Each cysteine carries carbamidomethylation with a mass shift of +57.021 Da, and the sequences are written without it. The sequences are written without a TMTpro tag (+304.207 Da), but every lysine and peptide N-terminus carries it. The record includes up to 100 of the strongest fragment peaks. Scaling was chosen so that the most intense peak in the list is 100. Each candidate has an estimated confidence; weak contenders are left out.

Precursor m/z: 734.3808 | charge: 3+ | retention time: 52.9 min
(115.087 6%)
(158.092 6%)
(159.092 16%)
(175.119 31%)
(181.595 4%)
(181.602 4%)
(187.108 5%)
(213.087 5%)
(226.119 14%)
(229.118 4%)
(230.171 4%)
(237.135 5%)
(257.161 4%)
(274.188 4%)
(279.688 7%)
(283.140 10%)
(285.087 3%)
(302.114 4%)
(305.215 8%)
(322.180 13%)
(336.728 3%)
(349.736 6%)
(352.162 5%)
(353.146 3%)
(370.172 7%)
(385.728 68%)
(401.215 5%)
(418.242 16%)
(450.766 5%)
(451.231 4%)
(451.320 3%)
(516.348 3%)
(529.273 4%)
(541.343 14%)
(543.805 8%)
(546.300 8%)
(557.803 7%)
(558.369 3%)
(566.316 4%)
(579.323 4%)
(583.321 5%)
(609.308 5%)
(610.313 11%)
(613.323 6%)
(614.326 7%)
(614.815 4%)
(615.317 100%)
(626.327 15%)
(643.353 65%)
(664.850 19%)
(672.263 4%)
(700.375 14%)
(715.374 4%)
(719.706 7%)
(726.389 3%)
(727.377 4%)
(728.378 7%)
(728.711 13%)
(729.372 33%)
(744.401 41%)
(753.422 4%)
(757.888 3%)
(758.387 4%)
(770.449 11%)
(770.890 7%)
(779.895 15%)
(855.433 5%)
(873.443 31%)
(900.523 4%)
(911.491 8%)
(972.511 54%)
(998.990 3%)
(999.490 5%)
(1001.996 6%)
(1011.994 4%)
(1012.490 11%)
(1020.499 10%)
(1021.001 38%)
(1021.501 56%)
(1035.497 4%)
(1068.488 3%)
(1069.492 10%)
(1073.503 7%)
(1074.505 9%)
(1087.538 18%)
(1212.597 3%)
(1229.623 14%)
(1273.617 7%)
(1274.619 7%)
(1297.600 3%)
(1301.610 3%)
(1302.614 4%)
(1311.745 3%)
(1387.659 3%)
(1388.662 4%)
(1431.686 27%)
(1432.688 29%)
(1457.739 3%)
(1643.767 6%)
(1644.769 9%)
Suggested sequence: PRPDGTWDVETPQGSVR, secure, 99%
Calculated mass: 2200.1197 Da
Mass error: +0.4 ppm
Intensity explained: 71%
Backbone bonds with an ion: 12 of 16
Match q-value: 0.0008
Protein: Dimethylglycine dehydrogenase, mitochondrial (Dmgdh, Q9DBT9)
Residues: 217-233
Protein's organism: Mus musculus
Measured neutral mass: 2200.121 Da
Matched peaks: 175.119 is y1+ | 274.188 is y2+ | 418.242 is y4+ | 546.300 is y5+ | 643.353 is y6+ | 322.180 is y6++ | 744.401 is y7+ | 873.443 is y8+ | 972.511 is y9+ | 1087.538 is y10+ | 1273.617 is y11+ | 1431.686 is y13+ | 1643.767 is y15+ | 558.369 is b2+ | 279.688 is b2++ | 770.449 is b4+ | 385.728 is b4++ | 557.803 is b7++ | 1229.623 is b8+ | 615.317 is b8++ | 664.850 is b9++ | 1457.739 is b10+ | 729.372 is b10++ | 779.895 is b11++ | 158.092 is y1-NH3+ | 257.161 is y2-NH3+ | 401.215 is y4-NH3+ | 529.273 is y5-NH3+ | 626.327 is y6-NH3+ | 726.389 is y7-H2O+ | 727.377 is y7-NH3+ | 855.433 is y8-H2O+ | 541.343 is b2-NH3+ | 753.422 is b4-NH3+ | 911.491 is b6-NH3+ | 1212.597 is b8-NH3+ | 770.890 is b11-H2O++ | 728.378 is precursor-H2O+++ | 728.711 is precursor-NH3+++ | 187.108 is int SV | 213.087 is int PD | 226.119 is int PQ | 229.118 is int VE | 283.140 is int PQG | 302.114 is int WD | 370.172 is int PQGS | 672.263 is int PDGTWD | 159.092 is W immonium | 305.215 is cleaved tag | 1274.619 is y11+ isotope | 1432.688 is y13+ isotope | 1644.769 is y15+ isotope

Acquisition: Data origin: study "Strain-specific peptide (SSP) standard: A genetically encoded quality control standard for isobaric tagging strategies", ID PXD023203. The biological material was derived from Mus musculus. Experimental condition: material: liver; mixed channels: liver from 8 mouse strains (129S1/SvImJ, A/J, C57BL/6J, CAST/EiJ, NOD/ShiLtJ, NZO/HlLtJ, PWK/PhJ, WSB/EiJ). The peptides result from digestion with trypsin. MS/MS on Orbitrap Eclipse, fragmentation by HCD.